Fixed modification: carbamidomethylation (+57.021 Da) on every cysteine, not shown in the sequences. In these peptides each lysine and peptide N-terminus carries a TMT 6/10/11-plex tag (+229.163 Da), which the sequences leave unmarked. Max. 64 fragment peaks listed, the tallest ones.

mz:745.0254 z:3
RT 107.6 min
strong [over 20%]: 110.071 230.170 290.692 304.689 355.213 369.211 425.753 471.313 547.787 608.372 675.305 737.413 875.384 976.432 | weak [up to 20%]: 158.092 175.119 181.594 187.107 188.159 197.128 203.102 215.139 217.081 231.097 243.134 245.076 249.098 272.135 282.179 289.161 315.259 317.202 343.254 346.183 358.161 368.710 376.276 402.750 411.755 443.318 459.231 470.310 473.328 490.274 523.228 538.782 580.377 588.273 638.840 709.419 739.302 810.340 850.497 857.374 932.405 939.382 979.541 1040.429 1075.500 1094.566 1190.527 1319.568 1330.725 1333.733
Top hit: LQHELEDVTEASESM(ox)NR
ID confidence: 99%
Modifications: oxidation on M15
Molecular formula: C88[13C]4H150N25[15N]O36S
Precursor error: +0.6 ppm
Bonds covered: 14 of 16
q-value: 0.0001
Neutral mass: 2232.054 Da
Order not shown by the fragments: S12-E13, S14-M15
What each peak is: 369.211 = b4++, 471.313 = b2, 547.787 = b7++, 304.689 = b3++, 608.372 = b3, 976.432 = y9-CH4SO, 230.170 = whole tag, 737.413 = b4, 425.753 = b5++, 110.071 = Imm-H, 875.384 = y8-CH4SO, 675.305 = y6-CH4SO, 490.274 = b6++, 175.119 = y1, 343.254 = b1, 459.231 = y4-CH4SO, 1094.566 = b7, 580.377 = a3, 1075.500 = y10-CH4SO, 538.782 = b7-H2O++, 1190.527 = y11-CH4SO, 709.419 = a4, 358.161 = internal LED, 315.259 = a1, 739.302 = y6, 850.497 = b5, 810.340 = y7, 588.273 = y5-CH4SO, 443.318 = a2, 215.139 = internal EL-CO, 1319.568 = y12-CH4SO, 638.840 = b9-H2O++, 289.161 = y2, 523.228 = y4, 243.134 = internal EL, 979.541 = b6, 231.097 = internal TE, 272.135 = y2-NH3, 158.092 = y1-NH3, 203.102 = internal TE-CO, 1040.429 = y9, 245.076 = internal ED, 939.382 = y8, 217.081 = internal SE

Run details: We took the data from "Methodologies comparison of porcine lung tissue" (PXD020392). Material from Sus scrofa domesticus was analysed. The sample: material: lung tissue; tmt mix: control and hydrogen sulfide inhalation lung samples; fraction: fraction 4. Protein digestion was performed with trypsin. Recorded with HCD fragmentation (instrument: Orbitrap Fusion Lumos).